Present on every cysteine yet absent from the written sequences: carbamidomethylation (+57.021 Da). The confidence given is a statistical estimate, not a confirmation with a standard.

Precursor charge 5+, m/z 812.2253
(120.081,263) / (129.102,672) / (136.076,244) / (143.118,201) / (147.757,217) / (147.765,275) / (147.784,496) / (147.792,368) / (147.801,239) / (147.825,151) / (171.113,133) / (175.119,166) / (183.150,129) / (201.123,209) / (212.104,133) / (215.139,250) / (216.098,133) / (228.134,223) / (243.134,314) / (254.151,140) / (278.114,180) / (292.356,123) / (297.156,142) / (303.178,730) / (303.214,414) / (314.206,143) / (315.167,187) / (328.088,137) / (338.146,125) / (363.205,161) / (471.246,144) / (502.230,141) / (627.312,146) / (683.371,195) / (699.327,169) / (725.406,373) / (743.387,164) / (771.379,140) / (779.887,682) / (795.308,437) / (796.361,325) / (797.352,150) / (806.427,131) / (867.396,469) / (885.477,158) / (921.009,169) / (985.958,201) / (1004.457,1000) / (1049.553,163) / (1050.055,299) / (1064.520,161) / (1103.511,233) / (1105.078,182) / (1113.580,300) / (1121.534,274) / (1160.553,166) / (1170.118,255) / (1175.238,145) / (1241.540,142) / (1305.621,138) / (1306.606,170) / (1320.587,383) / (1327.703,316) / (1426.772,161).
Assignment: none found
Precursor neutral mass: 4056.090 Da

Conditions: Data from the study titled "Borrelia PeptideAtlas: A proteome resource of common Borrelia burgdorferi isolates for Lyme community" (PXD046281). Species: Borreliella burgdorferi. The sample: run type: fraction series; strain: B31-5A4; extract: total proteome, high pH reversed-phase fractionation; fraction: fraction 7.